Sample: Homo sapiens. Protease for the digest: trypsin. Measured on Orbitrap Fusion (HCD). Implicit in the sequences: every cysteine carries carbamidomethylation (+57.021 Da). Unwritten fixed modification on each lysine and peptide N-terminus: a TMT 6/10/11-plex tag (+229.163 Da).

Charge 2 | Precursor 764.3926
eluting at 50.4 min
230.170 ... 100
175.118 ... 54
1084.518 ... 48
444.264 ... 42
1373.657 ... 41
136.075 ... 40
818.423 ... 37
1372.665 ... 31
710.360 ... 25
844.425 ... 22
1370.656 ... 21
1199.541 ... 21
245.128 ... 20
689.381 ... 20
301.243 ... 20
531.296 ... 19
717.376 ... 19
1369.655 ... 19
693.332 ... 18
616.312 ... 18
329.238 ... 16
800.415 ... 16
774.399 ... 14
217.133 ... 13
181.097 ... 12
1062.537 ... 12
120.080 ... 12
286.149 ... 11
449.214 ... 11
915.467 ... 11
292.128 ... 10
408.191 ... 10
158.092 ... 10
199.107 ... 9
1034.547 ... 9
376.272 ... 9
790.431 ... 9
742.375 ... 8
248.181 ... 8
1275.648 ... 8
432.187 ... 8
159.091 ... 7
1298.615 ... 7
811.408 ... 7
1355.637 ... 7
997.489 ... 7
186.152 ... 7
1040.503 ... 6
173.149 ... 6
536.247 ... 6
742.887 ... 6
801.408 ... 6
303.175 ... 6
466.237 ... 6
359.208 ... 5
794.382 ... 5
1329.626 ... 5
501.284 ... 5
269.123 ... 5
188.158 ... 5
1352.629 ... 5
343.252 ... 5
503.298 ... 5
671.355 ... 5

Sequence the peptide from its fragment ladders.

For the precursor at m/z 764.3926 in charge state 2+, the neutral mass is 1526.771 Da.

Beginning at water plus a proton (19.018), read the y ions from the C-terminus:
y1 175.118: +156.100 = R
y2 303.175: +128.057 = Q
y3 466.237: +163.062 = Y
y5 710.360: +244.123 = a mass that would fit F + P, or L/I + M
y6 811.408: +101.048 = T
y7 997.489: +186.081 = W
y8 1084.518: +87.029 = S
y9 1199.541: +115.023 = D
Subtract the last y ion from the whole peptide (MH+): 328.24 = V with the terminal +229.16

With a proton (1.007) as the starting point, the b ladder from the N-terminus reads:
b1 329.238: +328.231 = V with the terminal +229.16
b2 444.264: +115.026 = D
b3 531.296: +87.032 = S
b4 717.376: +186.080 = W
b5 818.423: +101.047 = T
b6 915.467: +97.044 = P
b7 1062.537: +147.070 = F
The last b ion falls 447.23 short of MH+ minus water, which corresponds to an unresolved gap

VDSWTPFYQR is the matched peptide, and its calculated mass is 1526.772 Da.

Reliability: very strong
Explained peaks:
mz,ion
230.170,cleaved tag
175.118,y_1
1084.518,y_8
444.264,b_2
136.075,immonium Y
818.423,b_5
710.360,y_5
1199.541,y_9
245.128,internal PF
689.381,a_4
301.243,a_1
531.296,b_3
717.376,b_4
693.332,y_5-NH3
329.238,b_1
800.415,b_5-H2O
217.133,internal PF-CO
181.097,internal TP-H2O
1062.537,b_7
120.080,immonium F
286.149,y_2-NH3
449.214,y_3-NH3
915.467,b_6
292.128,internal YQ
408.191,internal PFY
158.092,y_1-NH3
199.107,internal TP
1034.547,a_7
790.431,a_5
159.091,immonium W
811.408,y_6
997.489,y_7
536.247,internal PFYQ
303.175,y_2
466.237,y_3
794.382,y_6-NH3
503.298,a_3